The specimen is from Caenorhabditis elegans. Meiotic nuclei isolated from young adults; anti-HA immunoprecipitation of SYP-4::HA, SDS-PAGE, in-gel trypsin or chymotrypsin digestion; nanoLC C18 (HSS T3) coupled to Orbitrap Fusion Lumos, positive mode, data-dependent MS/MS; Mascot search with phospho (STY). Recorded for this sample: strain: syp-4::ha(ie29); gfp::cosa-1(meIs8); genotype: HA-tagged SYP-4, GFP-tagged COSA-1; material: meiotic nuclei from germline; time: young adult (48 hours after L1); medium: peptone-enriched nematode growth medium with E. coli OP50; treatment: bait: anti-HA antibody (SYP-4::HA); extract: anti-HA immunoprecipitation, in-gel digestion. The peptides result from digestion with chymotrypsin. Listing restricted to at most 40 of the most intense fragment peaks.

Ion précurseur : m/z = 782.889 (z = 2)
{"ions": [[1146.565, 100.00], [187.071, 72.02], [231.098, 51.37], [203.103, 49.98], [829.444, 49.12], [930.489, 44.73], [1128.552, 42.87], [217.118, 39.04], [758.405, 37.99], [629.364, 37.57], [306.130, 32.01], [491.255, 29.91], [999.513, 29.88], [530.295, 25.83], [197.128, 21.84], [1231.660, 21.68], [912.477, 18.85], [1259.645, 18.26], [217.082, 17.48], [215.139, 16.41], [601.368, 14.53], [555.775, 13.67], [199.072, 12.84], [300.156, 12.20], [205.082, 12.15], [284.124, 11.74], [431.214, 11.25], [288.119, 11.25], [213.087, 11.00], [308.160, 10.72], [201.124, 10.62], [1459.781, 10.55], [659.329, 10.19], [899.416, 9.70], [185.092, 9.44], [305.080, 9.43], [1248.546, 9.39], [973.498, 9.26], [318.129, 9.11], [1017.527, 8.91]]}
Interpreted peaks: 205.08 = y2 | 306.13 = y3 | 530.30 = b6 | 629.36 = b7 | 758.41 = b8 | 829.44 = b9 | 930.49 = b10 | 1017.53 = b11 | 1146.57 = b12 | 1259.65 = b13 | 187.07 = y2-H2O | 288.12 = y3-H2O | 912.48 = b10-H2O | 999.51 = b11-H2O | 1128.55 = b12-H2O | 601.37 = a7 | 1231.66 = a13 | 185.09 = TT-H2O internal | 197.13 = IT-H2O internal | 199.07 = SE-H2O internal | 203.10 = TT internal | 213.09 = TE-H2O internal | 215.14 = IT internal | 217.08 = SE internal | 231.10 = TE internal | 300.16 = AVE internal | 318.13 = TSE internal | 431.21 = TSEI internal
Possible identities:
  KTTAGAVEATSEITEG (99%)
Molecular formula: C64H109N17O28
Calculated mass: 1563.7628 Da
Intensity explained: 82%
Cleavages seen: 9 of 15
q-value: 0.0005
Source protein: Nop domain-containing protein (nol-58, O45012)
Protein positions: 51-66
Observed mass: 1563.763 Da
Peptide ends: one end was not made by the enzyme